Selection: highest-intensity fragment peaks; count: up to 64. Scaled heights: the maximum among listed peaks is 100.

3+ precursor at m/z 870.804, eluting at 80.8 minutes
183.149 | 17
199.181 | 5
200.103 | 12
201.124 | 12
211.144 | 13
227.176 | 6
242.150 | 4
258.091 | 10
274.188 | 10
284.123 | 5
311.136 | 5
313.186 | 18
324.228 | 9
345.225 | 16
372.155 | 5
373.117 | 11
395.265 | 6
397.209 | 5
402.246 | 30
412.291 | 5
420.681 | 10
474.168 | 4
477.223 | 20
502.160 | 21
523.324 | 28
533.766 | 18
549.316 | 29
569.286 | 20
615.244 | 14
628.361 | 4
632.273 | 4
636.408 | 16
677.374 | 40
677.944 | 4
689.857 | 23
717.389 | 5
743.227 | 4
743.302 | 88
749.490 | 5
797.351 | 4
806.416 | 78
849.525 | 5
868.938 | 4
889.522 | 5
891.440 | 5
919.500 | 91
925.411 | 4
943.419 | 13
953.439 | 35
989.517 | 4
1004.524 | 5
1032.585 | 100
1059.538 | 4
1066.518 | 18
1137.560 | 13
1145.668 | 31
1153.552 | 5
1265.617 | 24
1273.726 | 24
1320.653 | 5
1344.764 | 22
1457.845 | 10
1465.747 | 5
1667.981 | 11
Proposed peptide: SIPC[Carbamidomethyl]DELQPLLAQILIEQFGAVR
Match probability: 99%
Also possible: nothing close
Chemical formula: C117H192N30O35S | Monoisotopic mass: 2609.3887 Da | Bonds covered: 14 of 22 | Taxon: Synechocystis sp. | Neutral mass: 2609.390 Da | Residues whose order the peaks leave open: S1-I2, P3-Q8, P9-L10, V22-R23
Ion assignments:
- 274.188: y2+
- 345.225: y3+
- 402.246: y4+
- 549.316: y5+
- 677.374: y6+
- 806.416: y7+
- 919.500: y8+
- 1032.585: y9+
- 1145.668: y10+
- 1273.726: y11+
- 1344.764: y12+
- 1457.845: y13+
- 1667.981: y15+
- 201.124: b2+
- 943.419: b8+
- 1153.552: b10+
- 1465.747: b13+
- 628.361: y11-H2O++
- 889.522: y16-H2O++
- 797.351: b7-H2O+
- 925.411: b8-H2O+
- 1320.653: b12-NH3+
- 183.149: internal-IP-CO
- 199.181: internal-LL-CO
- 200.103: internal-AQ
- 211.144: internal-IP
- 227.176: internal-LL
- 242.150: internal-LQ
- 258.091: internal-PC[Carbamidomethyl]
- 313.186: internal-LAQ
- 324.228: internal-PLL
- 373.117: internal-PC[Carbamidomethyl]D
- 395.265: internal-PLLA
- 502.160: internal-PC[Carbamidomethyl]DE
- 523.324: internal-PLLAQ
- 615.244: internal-PC[Carbamidomethyl]DEL
- 636.408: internal-PLLAQI
- 743.302: internal-PC[Carbamidomethyl]DELQ

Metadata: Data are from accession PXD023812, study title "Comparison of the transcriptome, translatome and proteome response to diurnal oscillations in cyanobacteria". Organism of origin: Synechocystis sp. PCC 6803 substr. GT-I. Cleaved with trypsin. Instrument = Q Exactive HF; fragmentation = HCD.